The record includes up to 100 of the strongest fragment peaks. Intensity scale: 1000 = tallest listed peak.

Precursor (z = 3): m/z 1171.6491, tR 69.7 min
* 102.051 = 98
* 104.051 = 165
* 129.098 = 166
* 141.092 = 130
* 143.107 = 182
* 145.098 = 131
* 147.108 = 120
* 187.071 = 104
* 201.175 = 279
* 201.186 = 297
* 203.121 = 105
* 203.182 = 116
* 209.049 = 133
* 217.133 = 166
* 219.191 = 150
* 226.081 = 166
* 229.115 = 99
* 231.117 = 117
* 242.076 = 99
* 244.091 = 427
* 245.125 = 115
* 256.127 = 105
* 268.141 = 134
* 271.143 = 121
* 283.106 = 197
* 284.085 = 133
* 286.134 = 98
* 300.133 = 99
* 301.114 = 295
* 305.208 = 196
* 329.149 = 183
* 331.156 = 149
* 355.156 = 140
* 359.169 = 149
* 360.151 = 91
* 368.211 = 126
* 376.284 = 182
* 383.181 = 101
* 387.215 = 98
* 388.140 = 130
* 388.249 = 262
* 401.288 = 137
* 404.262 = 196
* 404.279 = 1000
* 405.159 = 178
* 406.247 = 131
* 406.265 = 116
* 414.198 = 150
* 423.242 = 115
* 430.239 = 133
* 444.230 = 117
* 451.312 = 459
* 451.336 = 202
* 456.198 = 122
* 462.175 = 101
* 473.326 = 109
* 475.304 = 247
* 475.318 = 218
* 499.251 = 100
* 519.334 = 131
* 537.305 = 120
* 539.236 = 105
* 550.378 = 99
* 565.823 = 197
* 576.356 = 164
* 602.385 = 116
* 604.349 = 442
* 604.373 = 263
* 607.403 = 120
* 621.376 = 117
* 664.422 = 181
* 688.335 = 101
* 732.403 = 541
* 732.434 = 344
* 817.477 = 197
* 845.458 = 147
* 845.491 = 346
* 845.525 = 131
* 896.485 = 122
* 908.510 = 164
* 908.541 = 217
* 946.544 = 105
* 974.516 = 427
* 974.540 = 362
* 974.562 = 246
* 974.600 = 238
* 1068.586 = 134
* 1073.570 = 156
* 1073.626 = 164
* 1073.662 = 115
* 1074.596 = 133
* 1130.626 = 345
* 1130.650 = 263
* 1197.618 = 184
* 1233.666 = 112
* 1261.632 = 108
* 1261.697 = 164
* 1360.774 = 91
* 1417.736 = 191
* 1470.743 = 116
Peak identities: 451.31 y(1) +K(+304.21), 550.38 y(2) +V, 607.40 y(3) +G, 664.42 y(4) +G, 406.25 y(5)++ +F, 908.54 y(6) +P, 1068.59 y(7) +C(+57.02), 1197.62 y(8) +E, 1470.74 y(11) +SSV, 404.28 b(1) +(+304.21)-V, 475.32 b(2) +A, 604.35 b(3) +E, 732.43 b(4) +Q, 845.49 b(5) +L, 974.54 b(6) +E, 1073.63 b(7) +V, 1130.63 b(8) +G, 1261.70 b(9) +M, 1417.74 b(11) +VG, 1261.63 y(22)-NH3++, 376.28 a(1), 576.36 a(3), 946.54 a(6), 1233.67 a(9), 301.11 NEG internal, 359.17 PFGG internal, 405.16 C(+57.02)PF internal, 414.20 NEGL internal, 462.18 C(+57.02)PFG internal, 104.05 Imm-M, 305.21 tag ion
Possible identities:
1. (+304.21)-VAEQLEVGMVGVNEGLISSVEC(+57.02)PFGGVK(+304.21) (prob. 99%)
Mods: an iTRAQ 8-plex tag on the N-terminus, carbamidomethylation on C22 and an iTRAQ 8-plex tag on K28
Molecular formula: C140[13C]14H254N38[15N]2O48S2
Calculated mass: 3511.8516 Da
Error: +21.0 ppm
Intensity explained: 39%
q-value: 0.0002
Protein's organism: Rattus norvegicus

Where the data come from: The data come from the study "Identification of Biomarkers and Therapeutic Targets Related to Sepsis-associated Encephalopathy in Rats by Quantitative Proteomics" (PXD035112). The sample derives from Rattus norvegicus. Conditions of this sample: strain: Sprague-Dawley; material: whole brain tissue; time: 24 h after surgery; mixed groups: cecal ligation and puncture sepsis and sham surgery. Peptides were produced with trypsin as the protease. Acquired on TripleTOF 5600.